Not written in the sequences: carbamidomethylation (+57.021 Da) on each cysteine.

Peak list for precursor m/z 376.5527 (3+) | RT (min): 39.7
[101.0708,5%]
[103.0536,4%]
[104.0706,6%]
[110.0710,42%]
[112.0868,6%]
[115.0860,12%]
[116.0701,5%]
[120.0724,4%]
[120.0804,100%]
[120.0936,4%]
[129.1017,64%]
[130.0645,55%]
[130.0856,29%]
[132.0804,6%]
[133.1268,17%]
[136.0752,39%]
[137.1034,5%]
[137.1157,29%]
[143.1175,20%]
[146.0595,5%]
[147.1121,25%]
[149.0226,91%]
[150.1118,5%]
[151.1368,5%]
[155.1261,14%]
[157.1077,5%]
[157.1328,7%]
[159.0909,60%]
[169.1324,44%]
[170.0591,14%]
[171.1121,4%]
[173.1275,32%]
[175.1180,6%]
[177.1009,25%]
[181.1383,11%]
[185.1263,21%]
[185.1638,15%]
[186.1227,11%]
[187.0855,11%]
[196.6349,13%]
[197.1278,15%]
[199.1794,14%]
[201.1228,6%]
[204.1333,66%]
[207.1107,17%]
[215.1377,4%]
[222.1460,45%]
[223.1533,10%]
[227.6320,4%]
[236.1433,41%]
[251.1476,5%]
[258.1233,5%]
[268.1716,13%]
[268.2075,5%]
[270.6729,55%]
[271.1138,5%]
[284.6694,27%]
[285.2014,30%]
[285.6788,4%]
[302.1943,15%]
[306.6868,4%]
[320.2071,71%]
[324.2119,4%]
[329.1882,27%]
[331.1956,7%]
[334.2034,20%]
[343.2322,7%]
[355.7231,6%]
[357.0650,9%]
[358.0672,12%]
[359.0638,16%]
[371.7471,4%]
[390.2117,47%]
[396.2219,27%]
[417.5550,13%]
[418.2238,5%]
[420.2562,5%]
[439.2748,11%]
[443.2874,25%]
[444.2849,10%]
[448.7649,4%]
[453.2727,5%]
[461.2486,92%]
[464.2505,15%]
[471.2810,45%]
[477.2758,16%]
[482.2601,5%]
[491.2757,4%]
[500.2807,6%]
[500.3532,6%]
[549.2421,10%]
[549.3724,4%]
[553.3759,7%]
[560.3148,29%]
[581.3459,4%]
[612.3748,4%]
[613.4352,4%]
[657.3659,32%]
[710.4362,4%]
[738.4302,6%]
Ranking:
#1 RKWPVAWGK (99%)
Mods: none
Elemental formula: C55H82N16O10
Calculated monoisotopic mass: 1126.6400 Da
Precursor mass error: -3.3 ppm
Share of listed intensity explained: 37%
Cleavages seen: 7 of 8
Protein's organism: Homo sapiens
Order taken from the database: R1-K2
Marked peaks:
m/z 112.0868: R-NH3 immonium
m/z 129.1017: y1-H2O
m/z 130.0856: y1-NH3
m/z 147.1121: y1
m/z 159.0909: W immonium
m/z 186.1227: y2-H2O
m/z 204.1333: y2
m/z 227.6320: b3-NH3²⁺
m/z 236.1433: b3²⁺
m/z 284.6694: b4²⁺
m/z 285.2014: b2
m/z 329.1882: y6²⁺
m/z 334.2034: b5²⁺
m/z 390.2117: y3
m/z 443.2874: a3
m/z 453.2727: b3-H2O
m/z 461.2486: y4
m/z 471.2810: b3
m/z 491.2757: b8²⁺
m/z 560.3148: y5
m/z 657.3659: y6
m/z 738.4302: b6

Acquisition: The sample comes from Homo sapiens. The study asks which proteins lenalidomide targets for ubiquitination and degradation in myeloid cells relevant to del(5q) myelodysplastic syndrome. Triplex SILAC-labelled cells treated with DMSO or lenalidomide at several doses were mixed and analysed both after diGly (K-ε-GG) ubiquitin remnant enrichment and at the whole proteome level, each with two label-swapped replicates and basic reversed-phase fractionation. The sample: extract: whole proteome; method: triplex SILAC (light/medium/heavy), basic reversed-phase fractionation, Q Exactive; silac mix: light lenalidomide 1 uM, medium lenalidomide 10 uM, heavy DMSO; fraction: 24. Proteolysis: trypsin. The data were collected using HCD fragmentation.